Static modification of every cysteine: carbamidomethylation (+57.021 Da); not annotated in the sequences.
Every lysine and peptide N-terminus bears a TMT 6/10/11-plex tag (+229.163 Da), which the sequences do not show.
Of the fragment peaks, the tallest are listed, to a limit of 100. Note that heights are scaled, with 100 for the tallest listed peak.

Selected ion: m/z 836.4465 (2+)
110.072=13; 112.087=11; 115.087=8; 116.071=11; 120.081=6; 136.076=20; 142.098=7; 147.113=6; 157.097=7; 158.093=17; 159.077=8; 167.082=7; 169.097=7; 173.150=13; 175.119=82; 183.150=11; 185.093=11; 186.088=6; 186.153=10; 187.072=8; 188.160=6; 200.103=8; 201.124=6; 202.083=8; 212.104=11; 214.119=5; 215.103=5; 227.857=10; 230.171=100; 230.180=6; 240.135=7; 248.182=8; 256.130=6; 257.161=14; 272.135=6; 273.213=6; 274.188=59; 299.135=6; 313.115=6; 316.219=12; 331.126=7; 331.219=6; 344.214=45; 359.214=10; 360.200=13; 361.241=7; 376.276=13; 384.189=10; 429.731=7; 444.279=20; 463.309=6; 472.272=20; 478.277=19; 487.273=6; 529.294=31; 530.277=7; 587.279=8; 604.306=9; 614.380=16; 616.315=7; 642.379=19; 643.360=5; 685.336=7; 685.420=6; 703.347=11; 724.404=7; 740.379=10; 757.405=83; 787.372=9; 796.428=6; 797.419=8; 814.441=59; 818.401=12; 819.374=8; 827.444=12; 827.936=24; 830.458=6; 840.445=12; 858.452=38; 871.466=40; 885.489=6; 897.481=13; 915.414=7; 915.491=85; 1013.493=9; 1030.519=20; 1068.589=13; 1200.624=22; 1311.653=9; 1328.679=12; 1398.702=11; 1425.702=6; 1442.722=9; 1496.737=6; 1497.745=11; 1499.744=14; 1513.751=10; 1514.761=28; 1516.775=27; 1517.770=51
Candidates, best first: {"NQGIDTPISGGEVR": "very strong, 99%"}
PTMs: only the fixed ones
Molecular formula: C67[13C]4H119N20[15N]O25
Theoretical neutral mass: 1670.8791 Da
Intensity explained: 61%
Backbone bonds with an ion: 9 of 13
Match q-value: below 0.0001
Protein's organism: Drosophila melanogaster
Precursor neutral mass: 1670.878 Da
Residues whose order the peaks leave open: P7-I8, S9-E12
Fragment assignments:
230.171  intact tag
915.491  y9+
757.405  b5+
175.119  y1+
274.188  y2+
814.441  y8+
344.214  b1+
858.452  b6+
529.294  b3+
827.936  prec-NH3++
1200.624  y12+
444.279  a2+
472.272  b2+
1030.519  y10+
642.379  b4+
158.093  y1-NH3+
614.380  a4+
257.161  y2-NH3+
1068.589  b8+
897.481  y9-H2O+
1328.679  y13+
840.445  b6-H2O+
316.219  a1+
827.444  prec-H2O++
1398.702  b12+
112.087  imm(R-NH3)
740.379  b5-NH3+
604.306  y6+
1311.653  y13-NH3+
1013.493  y10-NH3+
187.072  int(GE)
587.279  y6-NH3+
797.419  y8-NH3+
159.077  int(GE-CO)
202.083  int(SGG)
331.126  int(SGGE)
830.458  a6+
201.124  int(IS)
186.088  int(QG)
796.428  y8-H2O+

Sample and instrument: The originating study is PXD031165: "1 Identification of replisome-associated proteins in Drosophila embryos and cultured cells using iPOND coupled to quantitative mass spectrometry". The sample was obtained from Drosophila melanogaster. Sample details: extract: iPOND streptavidin pull-down of EdU-labelled nascent chromatin; multiplexed conditions: EdU pulse and thymidine chase replicates. The digestion used trypsin. Fragmentation | HCD.